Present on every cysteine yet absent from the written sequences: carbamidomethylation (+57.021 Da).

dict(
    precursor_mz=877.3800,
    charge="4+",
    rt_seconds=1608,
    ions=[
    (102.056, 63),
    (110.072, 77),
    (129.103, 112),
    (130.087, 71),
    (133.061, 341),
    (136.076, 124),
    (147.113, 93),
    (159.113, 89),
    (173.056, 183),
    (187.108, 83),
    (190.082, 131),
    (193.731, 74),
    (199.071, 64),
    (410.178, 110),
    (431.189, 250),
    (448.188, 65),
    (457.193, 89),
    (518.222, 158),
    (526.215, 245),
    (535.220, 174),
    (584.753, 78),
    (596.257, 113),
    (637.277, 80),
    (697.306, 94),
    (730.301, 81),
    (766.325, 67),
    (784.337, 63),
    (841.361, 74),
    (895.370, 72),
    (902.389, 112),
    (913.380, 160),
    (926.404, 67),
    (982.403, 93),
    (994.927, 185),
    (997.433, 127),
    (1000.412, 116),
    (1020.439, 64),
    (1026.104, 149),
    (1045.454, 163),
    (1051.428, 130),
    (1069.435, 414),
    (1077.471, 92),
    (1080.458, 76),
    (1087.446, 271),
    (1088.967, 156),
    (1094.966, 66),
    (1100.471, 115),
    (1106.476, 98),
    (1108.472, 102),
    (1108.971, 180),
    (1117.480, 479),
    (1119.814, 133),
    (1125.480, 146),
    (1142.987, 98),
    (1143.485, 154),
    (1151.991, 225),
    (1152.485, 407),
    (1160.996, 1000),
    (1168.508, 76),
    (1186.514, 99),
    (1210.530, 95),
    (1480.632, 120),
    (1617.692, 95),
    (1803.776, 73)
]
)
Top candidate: GSAGHWTSESSVSGSTGQWHSESGSFRPDSPGSGN
Estimated confidence: confident
PTMs: none
Error: +3.3 ppm
Source protein: Fibrinogen alpha chain (FGA, P02671)
Position in protein: 368-402
Taxon: Homo sapiens
Observed mass: 3505.491 Da
Order not fixed by the main ion series: G1-S2, A3-H5, G17-Q18, S21-R27, P28-D29, P31-G32
Fragment annotation:
ion	m/z
imm. E	102.056
imm. H	110.072
y1	133.061
internal SV-CO	159.113
y2-NH3	173.056
internal SV	187.108
y2	190.082
b5	410.178
y5	431.189
b9-H2O++	448.188
b9++	457.193
y6	518.222
b11-H2O++	535.220
b12-H2O++	584.753
b6	596.257
b13++	637.277
b7	697.306
y8	730.301
b8-H2O	766.325
b8	784.337
y33++++	841.361
b9-H2O	895.370
y17++	902.389
b9	913.380
b27+++	926.404
b10-H2O	982.403
y19++	994.927
b10	1000.412
b30+++	1026.104
y20++	1045.454
b11-H2O	1069.435
b32+++	1077.471
y21-NH3++	1080.458
b11	1087.446
y21++	1088.967
b33+++	1106.476
y22-H2O++	1108.472
y22-NH3++	1108.971
y22++	1117.480
b34+++	1125.480
y23-H2O++	1151.991
y23-NH3++	1152.485
y23++	1160.996
b12-H2O	1168.508
b12	1186.514
y24++	1210.530
y15	1480.632
y16	1617.692
y17	1803.776

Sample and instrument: The analysed material came from Homo sapiens. The sample: material: blood plasma; clinical group: obesity; extract: undepleted plasma digest. The method of fragmentation was HCD.